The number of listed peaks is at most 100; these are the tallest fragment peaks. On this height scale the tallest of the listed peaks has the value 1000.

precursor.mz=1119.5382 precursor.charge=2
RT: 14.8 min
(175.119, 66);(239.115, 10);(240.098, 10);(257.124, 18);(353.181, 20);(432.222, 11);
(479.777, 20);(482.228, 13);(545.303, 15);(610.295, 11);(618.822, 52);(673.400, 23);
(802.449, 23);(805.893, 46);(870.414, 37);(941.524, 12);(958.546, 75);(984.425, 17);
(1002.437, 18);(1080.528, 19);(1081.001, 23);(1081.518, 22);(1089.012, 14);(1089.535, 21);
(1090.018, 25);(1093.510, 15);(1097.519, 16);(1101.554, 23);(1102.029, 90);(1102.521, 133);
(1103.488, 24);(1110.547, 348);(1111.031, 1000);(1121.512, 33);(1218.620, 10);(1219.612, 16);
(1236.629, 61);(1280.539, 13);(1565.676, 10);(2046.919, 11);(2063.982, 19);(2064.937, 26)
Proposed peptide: QQIEEATSDYDREKLQER
Reliability: 99%
Precursor error: +2.6 ppm
Observed mass: 2237.062 Da
Stretches of unproven order: I3-E4, A6-D9, Y10-D11, Q16-E17
Fragment matches: [(175.119, "y1"), (432.222, "y3"), (545.303, "y4"), (673.400, "y5"), (802.449, "y6"), (958.546, "y7"), (1236.629, "y9"), (618.822, "y9(2+)"), (805.893, "y13(2+)"), (870.414, "y14(2+)"), (257.124, "b2"), (1002.437, "b9"), (1280.539, "b11"), (1565.676, "b13"), (941.524, "y7-17"), (1218.620, "y9-18"), (1219.612, "y9-17"), (239.115, "b2-18"), (240.098, "b2-17"), (353.181, "b3-17"), (482.228, "b4-17"), (984.425, "b9-18"), (2046.919, "b17-17"), (1111.031, "prec-17(2+)")]

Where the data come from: Proteins were digested with trypsin. Acquired on Q Exactive with HCD.